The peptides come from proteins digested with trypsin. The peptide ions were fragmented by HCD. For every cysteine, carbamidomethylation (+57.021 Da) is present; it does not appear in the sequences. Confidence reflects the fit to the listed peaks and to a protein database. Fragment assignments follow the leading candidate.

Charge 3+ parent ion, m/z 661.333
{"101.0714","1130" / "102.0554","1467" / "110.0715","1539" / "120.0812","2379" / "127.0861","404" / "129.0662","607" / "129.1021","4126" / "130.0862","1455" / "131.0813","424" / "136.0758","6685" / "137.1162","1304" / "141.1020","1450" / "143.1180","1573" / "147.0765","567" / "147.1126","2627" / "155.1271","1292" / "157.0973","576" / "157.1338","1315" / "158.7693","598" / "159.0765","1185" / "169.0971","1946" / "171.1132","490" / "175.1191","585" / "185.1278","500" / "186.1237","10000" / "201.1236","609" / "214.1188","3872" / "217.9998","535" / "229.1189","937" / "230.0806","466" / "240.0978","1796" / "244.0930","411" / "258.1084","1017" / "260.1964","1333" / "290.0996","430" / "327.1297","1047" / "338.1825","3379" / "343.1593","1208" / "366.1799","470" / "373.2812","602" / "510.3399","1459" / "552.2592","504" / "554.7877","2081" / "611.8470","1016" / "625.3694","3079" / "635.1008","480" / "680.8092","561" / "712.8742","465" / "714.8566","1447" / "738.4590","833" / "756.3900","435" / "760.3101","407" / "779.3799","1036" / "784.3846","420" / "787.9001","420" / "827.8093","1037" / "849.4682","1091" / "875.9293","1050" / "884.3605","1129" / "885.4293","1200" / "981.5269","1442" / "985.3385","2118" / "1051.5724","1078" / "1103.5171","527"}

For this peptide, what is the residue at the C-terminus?
That is lysine (K).

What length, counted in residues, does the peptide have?
17 amino acid residues.

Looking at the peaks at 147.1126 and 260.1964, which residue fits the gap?
The spacing of 113.0838 matches leucine or isoleucine (L/I), whose residue mass is 113.0841.

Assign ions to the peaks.
147.1126 is y1 +K, 260.1964 is y2 +L, 373.2812 is y3 +L, 510.3399 is y4 +H, 625.3694 is y5 +N(+0.98), 738.4590 is y6 +L, 981.5269 is y8 +DQ, 611.8470 is y10++ +LQ, 712.8742 is y12++ +SD, 756.3900 is y13++ +S, 214.1188 is b2 +NV, 343.1593 is b3 +E, 760.3101 is b7, 129.1021 is y1-H2O, 130.0862 is y1-NH3, 875.9293 is y15-H2O++, 186.1237 is a2, 290.0996 is internal SSD, 366.1799 is internal LN(+0.98)H, 101.0714 is imm(Q), 102.0554 is imm(E), 110.0715 is imm(H)

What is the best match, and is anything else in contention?
NVEQSSDLQDQLN(+0.98)HLLK (prob. 99%)

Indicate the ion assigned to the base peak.
What appears at m/z 186.1237 is a2, namely the first 2 residues (NV), charge 1+, minus CO.

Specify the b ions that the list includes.
b2, b3 and b7.

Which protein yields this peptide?
BLOC-1-related complex subunit 7 (BORCS7, Q96B45), residues 90 to 106.